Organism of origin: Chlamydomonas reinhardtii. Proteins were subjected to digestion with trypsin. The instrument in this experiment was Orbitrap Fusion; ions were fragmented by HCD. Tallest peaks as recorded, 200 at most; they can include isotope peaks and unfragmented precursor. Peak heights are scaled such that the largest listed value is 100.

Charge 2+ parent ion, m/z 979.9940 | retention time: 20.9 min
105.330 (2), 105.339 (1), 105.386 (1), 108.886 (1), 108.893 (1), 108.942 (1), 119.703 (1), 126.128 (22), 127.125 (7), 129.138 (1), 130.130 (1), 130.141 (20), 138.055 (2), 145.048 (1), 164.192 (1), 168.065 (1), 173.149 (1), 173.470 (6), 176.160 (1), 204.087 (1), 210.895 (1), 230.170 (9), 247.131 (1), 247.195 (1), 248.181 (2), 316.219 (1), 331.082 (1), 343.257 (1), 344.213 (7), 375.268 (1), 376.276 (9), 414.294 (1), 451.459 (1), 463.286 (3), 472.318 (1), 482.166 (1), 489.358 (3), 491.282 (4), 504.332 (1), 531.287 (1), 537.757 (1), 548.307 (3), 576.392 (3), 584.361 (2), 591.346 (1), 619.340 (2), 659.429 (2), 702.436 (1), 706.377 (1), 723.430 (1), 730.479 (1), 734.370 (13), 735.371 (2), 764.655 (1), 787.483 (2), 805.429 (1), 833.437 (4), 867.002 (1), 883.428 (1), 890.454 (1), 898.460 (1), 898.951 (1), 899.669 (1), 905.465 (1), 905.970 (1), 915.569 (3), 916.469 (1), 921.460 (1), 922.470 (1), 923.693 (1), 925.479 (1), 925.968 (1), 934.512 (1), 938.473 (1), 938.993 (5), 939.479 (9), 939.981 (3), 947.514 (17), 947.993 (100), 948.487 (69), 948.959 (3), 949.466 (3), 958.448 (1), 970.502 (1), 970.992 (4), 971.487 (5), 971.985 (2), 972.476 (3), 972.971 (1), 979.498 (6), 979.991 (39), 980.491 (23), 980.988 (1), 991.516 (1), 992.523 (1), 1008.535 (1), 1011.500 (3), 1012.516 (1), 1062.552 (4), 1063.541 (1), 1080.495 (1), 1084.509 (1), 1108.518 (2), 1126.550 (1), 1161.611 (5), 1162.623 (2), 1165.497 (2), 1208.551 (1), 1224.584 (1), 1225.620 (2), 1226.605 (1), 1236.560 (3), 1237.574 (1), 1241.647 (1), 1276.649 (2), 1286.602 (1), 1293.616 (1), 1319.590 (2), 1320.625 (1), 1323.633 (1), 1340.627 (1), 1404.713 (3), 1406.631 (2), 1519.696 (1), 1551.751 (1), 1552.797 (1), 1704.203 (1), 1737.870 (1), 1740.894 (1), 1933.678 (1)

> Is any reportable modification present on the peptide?
Yes, list a TMT 6/10/11-plex tag on the N-terminus, carbamidomethylation on C8, oxidation on M11 and a TMT 6/10/11-plex tag on K14.

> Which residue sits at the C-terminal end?
That is lysine (K).

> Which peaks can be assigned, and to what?
376.276 (y1); 489.358 (y2); 576.392 (y3); 723.430 (y4); 1011.500 (y7); 1126.550 (y8); 1225.620 (y9); 1340.627 (y10); 344.213 (b1); 491.282 (b2); 548.307 (b3); 619.340 (b4); 734.370 (b5); 833.437 (b6); 1165.497 (b9); 1236.560 (b10); 659.429 (y4-CH4SO); 787.483 (y6-CH4SO); 947.514 (y7-CH4SO); 1062.552 (y8-CH4SO); 1108.518 (y8-H2O); 1161.611 (y9-CH4SO); 1276.649 (y10-CH4SO); 1323.633 (y10-NH3); 531.287 (b3-NH3); 1319.590 (b11-CH4SO); 1406.631 (b12-CH4SO); 316.219 (a1); 463.286 (a2); 591.346 (a4); 706.377 (a5); 1208.551 (a10); 947.993 (parent-CH4SO²⁺); 970.992 (parent-H2O²⁺); 971.487 (parent-NH3²⁺); 979.991 (parent²⁺); 230.170 (whole tag); 126.128 (tag reporter); 127.125 (tag reporter); 129.138 (tag reporter); 130.130 (tag reporter); 130.141 (tag reporter); 735.371 (b5 M+1); 948.487 (parent-CH4SO²⁺ M+1); 971.985 (parent-NH3²⁺ M+1); 980.491 (parent²⁺ M+1); 980.988 (parent²⁺ M+2); 1162.623 (y9-CH4SO M+1)

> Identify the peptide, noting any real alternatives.
[TMT6plex]-NFGADVDC[Carbamidomethyl]GAM[Oxidation]SIK[TMT6plex] [99%]

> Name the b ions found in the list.
b1, b2, b3, b4, b5, b6, b9 and b10.